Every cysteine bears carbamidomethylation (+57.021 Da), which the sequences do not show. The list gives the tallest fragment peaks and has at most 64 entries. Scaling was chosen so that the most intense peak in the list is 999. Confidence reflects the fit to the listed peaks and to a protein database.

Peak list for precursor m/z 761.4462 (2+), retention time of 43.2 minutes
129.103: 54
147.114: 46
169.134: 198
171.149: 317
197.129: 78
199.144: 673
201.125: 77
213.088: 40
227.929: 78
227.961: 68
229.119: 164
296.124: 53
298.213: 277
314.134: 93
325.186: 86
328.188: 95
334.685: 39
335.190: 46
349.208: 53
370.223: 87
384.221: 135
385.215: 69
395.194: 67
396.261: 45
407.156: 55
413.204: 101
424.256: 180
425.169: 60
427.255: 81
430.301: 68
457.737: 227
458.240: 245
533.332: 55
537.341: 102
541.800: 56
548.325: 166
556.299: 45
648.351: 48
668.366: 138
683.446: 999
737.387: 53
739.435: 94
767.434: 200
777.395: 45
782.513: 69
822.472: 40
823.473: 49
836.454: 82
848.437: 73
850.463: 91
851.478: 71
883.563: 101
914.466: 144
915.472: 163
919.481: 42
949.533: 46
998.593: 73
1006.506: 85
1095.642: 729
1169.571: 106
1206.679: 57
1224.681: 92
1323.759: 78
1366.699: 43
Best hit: VVVEPN[Deamidated]TVPGVAVIK
How sure: almost certain
PTMs: deamidation on N6; Formula: C70H120N16O21; Intensity explained: 63%; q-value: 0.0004; Protein match: Enoyl-CoA delta isomerase 1, mitochondrial (Eci1, A0AAX6QI10); Protein positions: 37-51; Neutral mass: 1520.878 Da; Stretches of unproven order: P9-V11, A12-I14
Peaks accounted for: y1-H2O 129.103 | y1 147.114 | internal-VP-CO 169.134 | a2 171.149 | internal-VP 197.129 | b2 199.144 | internal-TV 201.125 | internal-PN[Deamidated] 213.088 | internal-VE 229.119 | internal-PN[Deamidated]T-H2O 296.124 | b3 298.213 | internal-PN[Deamidated]T 314.134 | internal-PGVA 325.186 | internal-VVE 328.188 | internal-PN[Deamidated]TV 413.204 | internal-PGVAV 424.256 | b4 427.255 | y4 430.301 | internal-PGVAVI 537.341 | y11 2+ 548.325 | y7 683.446 | y8 782.513 | y9 883.563 | b9-NH3 919.481 | y10 998.593 | y11 1095.642 | y12-H2O 1206.679 | y12 1224.681 | y13 1323.759

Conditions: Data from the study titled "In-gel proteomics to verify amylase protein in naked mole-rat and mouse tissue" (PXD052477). Species listed for the study: Mus musculus and Heterocephalus glaber. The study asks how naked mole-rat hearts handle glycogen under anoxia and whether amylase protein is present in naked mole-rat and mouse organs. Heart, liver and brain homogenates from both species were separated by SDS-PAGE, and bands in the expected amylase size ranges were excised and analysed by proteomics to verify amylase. The sample: extract: in-gel tryptic digest. Enzyme: trypsin. Instrument used: Orbitrap Exploris 480. Fragmentation used: HCD.